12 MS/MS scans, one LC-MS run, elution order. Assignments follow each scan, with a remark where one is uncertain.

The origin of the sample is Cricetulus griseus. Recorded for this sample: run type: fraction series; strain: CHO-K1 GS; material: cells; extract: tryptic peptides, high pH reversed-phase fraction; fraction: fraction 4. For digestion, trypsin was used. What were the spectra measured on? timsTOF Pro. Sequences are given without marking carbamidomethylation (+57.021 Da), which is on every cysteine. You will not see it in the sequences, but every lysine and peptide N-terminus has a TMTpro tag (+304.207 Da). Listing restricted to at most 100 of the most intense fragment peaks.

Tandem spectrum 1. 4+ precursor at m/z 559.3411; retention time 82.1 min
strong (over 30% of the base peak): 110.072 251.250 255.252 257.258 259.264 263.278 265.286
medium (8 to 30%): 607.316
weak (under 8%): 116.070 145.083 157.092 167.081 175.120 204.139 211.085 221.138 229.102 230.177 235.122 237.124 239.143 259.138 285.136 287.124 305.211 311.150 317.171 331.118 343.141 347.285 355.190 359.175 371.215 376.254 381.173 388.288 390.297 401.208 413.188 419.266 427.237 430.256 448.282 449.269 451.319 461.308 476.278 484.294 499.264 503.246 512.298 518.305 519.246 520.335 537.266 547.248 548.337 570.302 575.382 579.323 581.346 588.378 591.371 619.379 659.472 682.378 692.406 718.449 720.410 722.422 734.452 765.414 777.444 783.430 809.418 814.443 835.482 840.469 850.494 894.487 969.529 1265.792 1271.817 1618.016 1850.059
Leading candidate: NGMILKPHFHK
Conf.: probable
Modifications: only the fixed ones | Calculated mass: 2233.3339 Da | Matched intensity: 11%
Ions assigned:
  451.319 y1+ +K
  588.378 y2+ +H
  476.278 b2+ +NG
  607.316 b3+ +M
  720.410 b4+ +I
  1265.792 b6+ +LK
  448.282 a2+
  579.323 a3+
  692.406 a4+
  110.072 imm. H

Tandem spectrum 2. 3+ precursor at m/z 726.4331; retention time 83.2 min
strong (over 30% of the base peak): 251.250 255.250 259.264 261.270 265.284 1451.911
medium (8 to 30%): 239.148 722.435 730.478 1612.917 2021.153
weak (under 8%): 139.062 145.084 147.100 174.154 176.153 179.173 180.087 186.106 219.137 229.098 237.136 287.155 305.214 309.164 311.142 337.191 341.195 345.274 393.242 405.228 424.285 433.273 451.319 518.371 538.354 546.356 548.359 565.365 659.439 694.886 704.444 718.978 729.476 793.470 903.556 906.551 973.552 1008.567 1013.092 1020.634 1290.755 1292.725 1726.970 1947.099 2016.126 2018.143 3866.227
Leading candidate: FLPGSSQSEGKK
Conf.: uncertain
Ions assigned:
  451.319 y1+ +K
  1612.917 y10+
  565.365 b2+ +FL
  1726.970 b11+
  424.285 a1+
  305.214 tag ion

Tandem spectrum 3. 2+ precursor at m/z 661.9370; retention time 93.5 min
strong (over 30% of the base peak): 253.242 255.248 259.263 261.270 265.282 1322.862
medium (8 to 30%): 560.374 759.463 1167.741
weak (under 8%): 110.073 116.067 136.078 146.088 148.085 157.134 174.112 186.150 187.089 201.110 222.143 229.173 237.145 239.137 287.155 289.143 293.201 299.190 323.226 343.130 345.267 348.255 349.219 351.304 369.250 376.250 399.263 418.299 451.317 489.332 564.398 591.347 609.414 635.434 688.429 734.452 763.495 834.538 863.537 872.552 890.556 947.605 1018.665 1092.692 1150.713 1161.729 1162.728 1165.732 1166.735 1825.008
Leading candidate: ALAQALK
Conf.: probable
Modifications: only the fixed ones | Calculated mass: 1321.8579 Da | Matched intensity: 15%
Ions assigned:
  451.317 y1+ +K
  564.398 y2+ +L
  635.434 y3+ +A
  763.495 y4+ +Q
  834.538 y5+ +A
  947.605 y6+ +L
  376.250 b1+ +A
  489.332 b2+ +L
  560.374 b3+ +A
  688.429 b4+ +Q
  759.463 b5+ +A
  872.552 b6+ +L
  348.255 a1+
  1322.862 precursor+

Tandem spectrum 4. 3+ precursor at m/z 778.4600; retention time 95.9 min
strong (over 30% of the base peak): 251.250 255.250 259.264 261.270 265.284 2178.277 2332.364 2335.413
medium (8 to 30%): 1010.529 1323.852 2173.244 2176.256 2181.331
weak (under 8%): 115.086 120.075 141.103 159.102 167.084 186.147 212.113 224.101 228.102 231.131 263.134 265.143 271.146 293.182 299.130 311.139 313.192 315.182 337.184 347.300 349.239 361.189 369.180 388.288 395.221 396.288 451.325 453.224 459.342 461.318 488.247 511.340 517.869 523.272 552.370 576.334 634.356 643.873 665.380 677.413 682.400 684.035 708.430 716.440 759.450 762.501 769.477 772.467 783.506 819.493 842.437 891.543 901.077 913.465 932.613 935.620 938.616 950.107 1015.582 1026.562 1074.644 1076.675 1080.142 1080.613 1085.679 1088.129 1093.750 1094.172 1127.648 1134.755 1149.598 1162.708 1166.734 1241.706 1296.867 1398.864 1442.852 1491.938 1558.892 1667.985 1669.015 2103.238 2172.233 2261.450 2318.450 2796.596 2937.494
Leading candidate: TASTLLKPAPSGLPSER
Conf.: probable
Modifications: only the fixed ones | Calculated mass: 2332.3611 Da | Matched intensity: 6%
Ions assigned:
  488.247 y4+
  842.437 y8+
  913.465 y9+ +A
  1010.529 y10+ +P
  1442.852 y11+ +K
  1669.015 y13+ +LL
  665.380 b4+
  891.543 b6+ +LL
  1323.852 b7+ +K
  1491.938 b9+ +PA
  1080.142 b16++
  772.467 precursor-H2O+++

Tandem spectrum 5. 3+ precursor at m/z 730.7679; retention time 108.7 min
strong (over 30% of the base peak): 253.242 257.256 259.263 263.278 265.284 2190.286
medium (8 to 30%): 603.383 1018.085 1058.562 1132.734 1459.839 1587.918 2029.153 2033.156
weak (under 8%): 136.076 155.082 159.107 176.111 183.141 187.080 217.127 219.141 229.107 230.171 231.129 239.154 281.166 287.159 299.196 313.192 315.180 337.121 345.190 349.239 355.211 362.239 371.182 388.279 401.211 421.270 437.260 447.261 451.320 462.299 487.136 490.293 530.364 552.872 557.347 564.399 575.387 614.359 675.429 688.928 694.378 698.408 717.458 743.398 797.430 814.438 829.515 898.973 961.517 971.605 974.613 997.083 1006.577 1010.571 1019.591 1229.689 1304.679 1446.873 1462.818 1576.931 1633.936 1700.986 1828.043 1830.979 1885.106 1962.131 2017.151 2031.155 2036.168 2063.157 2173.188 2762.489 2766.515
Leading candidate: GQLPKPFAEGPLATR
Conf.: probable
Modifications: only the fixed ones | Calculated mass: 2189.2818 Da | Matched intensity: 18%
Ions assigned:
  557.347 y5+
  614.359 y6+ +G
  743.398 y7+ +E
  814.438 y8+ +A
  961.517 y9+ +F
  1058.562 y10+ +P
  1587.918 y12+ +PK
  1700.986 y13+ +L
  362.239 b1+ +G
  490.293 b2+ +Q
  603.383 b3+ +L
  1132.734 b5+ +PK
  688.928 b7++ +PF
  1576.931 b9+ +AE
  1633.936 b10+ +G
  462.299 a2+
  575.387 a3+
  2190.286 precursor+

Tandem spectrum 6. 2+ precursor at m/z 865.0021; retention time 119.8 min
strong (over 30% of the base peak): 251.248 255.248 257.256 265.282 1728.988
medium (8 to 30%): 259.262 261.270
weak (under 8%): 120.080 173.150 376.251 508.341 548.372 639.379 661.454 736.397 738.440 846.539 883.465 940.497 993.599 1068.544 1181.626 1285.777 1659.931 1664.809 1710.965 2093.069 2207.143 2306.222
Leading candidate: ASCLFGQLPK
Conf.: probable
Modifications: only the fixed ones | Calculated mass: 1727.9890 Da | Matched intensity: 38%
Ions assigned:
  548.372 y2+ +PK
  661.454 y3+ +L
  846.539 y5+ +GQ
  993.599 y6+ +F
  376.251 b1+ +A
  736.397 b4+ +SCL
  883.465 b5+ +F
  1068.544 b7+ +GQ
  1181.626 b8+ +L
  1728.988 precursor+
  120.080 imm. F

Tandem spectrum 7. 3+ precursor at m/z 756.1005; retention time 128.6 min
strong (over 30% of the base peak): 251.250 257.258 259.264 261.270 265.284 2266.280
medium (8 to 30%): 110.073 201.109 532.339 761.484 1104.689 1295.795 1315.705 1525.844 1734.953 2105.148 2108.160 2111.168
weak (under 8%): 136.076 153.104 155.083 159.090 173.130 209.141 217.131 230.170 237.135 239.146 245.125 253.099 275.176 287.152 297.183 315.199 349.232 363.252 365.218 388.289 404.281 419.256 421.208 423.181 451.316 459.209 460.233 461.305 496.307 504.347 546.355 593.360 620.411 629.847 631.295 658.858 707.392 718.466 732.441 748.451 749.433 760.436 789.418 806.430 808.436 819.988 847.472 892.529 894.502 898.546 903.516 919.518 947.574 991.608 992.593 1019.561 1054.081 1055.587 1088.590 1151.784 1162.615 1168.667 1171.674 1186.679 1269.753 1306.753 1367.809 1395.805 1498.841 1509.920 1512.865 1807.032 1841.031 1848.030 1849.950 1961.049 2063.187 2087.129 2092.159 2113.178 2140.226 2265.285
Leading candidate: NIPMSISDIVKPGMR
Conf.: probable
Modifications: only the fixed ones | Calculated mass: 2265.2834 Da | Matched intensity: 16%
Ions assigned:
  460.233 y4+
  892.529 y5+ +K
  991.608 y6+ +V
  496.307 y6++
  1104.689 y7+ +I
  1306.753 y9+ +SD
  1734.953 y13+
  1848.030 y14+ +I
  419.256 b1+ +N
  532.339 b2+ +I
  760.436 b4+ +PM
  847.472 b5+ +S
  1162.615 b8+ +ISD
  1807.032 b11+ +IVK
  2092.159 b14+ +PGM
  504.347 a2+
  732.441 a4+
  2266.280 precursor+

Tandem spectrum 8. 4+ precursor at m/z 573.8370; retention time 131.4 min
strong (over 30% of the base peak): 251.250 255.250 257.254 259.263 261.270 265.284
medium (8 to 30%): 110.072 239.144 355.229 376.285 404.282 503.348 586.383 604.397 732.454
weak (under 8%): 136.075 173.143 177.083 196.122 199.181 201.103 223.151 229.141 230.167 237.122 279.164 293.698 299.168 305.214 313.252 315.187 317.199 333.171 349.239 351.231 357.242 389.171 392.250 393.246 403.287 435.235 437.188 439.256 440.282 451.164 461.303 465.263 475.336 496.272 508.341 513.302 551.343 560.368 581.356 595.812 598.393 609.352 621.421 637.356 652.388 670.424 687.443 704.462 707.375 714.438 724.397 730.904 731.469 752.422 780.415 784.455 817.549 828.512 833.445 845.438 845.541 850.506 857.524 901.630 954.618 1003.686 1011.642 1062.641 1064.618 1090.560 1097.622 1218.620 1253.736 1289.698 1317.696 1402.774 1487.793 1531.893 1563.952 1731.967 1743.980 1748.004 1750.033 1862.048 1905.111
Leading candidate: SQEGRPMQVIGALIGK
Conf.: probable
Modifications: only the fixed ones | Calculated mass: 2291.3281 Da | Matched intensity: 6%
Ions assigned:
  508.341 y2+ +GK
  621.421 y3+ +I
  392.250 b1+ +S
  1090.560 b7+
  1218.620 b8+ +Q
  1317.696 b9+ +V
  1487.793 b11+ +IG
  604.397 y3-NH3+
  845.541 y6-NH3+
  845.438 b5-NH3+
  707.375 b10-NH3++
  1289.698 a9+
  305.214 tag ion

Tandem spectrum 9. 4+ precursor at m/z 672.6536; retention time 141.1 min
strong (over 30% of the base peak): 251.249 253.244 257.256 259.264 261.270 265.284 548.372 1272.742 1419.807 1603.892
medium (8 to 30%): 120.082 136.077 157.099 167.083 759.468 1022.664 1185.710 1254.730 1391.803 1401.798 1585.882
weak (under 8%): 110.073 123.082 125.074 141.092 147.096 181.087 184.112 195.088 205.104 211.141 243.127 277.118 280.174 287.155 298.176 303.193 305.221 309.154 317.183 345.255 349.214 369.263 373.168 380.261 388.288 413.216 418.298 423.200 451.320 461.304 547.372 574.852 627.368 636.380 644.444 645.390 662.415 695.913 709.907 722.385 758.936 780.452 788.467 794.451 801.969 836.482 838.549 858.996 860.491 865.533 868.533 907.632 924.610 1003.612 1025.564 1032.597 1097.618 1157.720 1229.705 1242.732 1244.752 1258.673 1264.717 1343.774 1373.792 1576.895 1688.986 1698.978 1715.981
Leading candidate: KGIDYSFPSLVLPNPK
Conf.: secure
Modifications: only the fixed ones | Calculated mass: 2686.5880 Da | Matched intensity: 33%
Ions assigned:
  451.320 y1+ +K
  548.372 y2+ +P
  662.415 y3+ +N
  759.468 y4+ +P
  369.263 b1++ +K
  1185.710 b5+
  1272.742 b6+ +S
  1419.807 b7+ +F
  758.936 b8++ +P
  1603.892 b9+ +S
  858.996 b10++ +L
  645.390 y3-NH3+
  1254.730 b6-H2O+
  1401.798 b7-H2O+
  1585.882 b9-H2O+
  1698.978 b10-H2O+
  1157.720 a5+
  1244.752 a6+
  298.176 int(PSL)
  309.154 int(PNP)
  120.082 imm. F
  136.077 imm. Y

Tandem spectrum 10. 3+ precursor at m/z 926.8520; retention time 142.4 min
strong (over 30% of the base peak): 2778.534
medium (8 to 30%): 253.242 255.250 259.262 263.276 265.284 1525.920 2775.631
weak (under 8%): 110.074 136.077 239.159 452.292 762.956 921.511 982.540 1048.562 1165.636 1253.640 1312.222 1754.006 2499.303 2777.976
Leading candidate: FMVDIDLDPGCTLNKK
Conf.: uncertain
Ions assigned:
  1525.920 y8+
  1754.006 y10+ +LD
  1253.640 b8+
  2778.534 precursor+

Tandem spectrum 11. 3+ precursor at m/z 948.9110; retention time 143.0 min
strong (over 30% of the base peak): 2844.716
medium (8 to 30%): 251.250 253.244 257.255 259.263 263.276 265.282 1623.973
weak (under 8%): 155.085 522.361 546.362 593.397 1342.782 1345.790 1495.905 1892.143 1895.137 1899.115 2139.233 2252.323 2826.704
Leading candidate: QIFGEAIKQPGITFIAAK
Conf.: probable
Modifications: only the fixed ones | Calculated mass: 2843.7095 Da | Matched intensity: 48%
Ions assigned:
  522.361 y2+ +AK
  593.397 y3+ +A
  546.362 b2+ +QI
  1495.905 b8+
  1623.973 b9+ +Q
  2139.233 b14+
  2252.323 b15+ +I
  2844.716 precursor+

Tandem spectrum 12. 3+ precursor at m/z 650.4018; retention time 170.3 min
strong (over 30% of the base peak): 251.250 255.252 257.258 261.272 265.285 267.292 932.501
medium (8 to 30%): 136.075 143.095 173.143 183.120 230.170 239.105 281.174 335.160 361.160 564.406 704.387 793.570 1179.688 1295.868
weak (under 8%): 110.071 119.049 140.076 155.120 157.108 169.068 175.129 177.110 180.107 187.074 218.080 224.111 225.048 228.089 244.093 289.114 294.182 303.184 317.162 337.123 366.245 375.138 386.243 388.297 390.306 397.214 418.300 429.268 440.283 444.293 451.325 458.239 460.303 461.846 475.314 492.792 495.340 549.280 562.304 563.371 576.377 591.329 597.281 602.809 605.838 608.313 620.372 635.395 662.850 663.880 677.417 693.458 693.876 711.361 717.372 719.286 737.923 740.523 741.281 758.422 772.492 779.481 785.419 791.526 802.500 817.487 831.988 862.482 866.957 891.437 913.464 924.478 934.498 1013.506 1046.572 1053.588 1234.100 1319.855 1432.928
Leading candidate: IGDNLDILNLLK
Conf.: probable
Modifications: only the fixed ones | Calculated mass: 1948.1854 Da | Matched intensity: 9%
Ions assigned:
  451.325 y1+ +K
  564.406 y2+ +L
  791.526 y4+ +NL
  418.300 b1+ +I
  475.314 b2+ +G
  704.387 b4+ +DN
  817.487 b5+ +L
  932.501 b6+ +D
  444.293 y5-NH3++
  390.306 a1+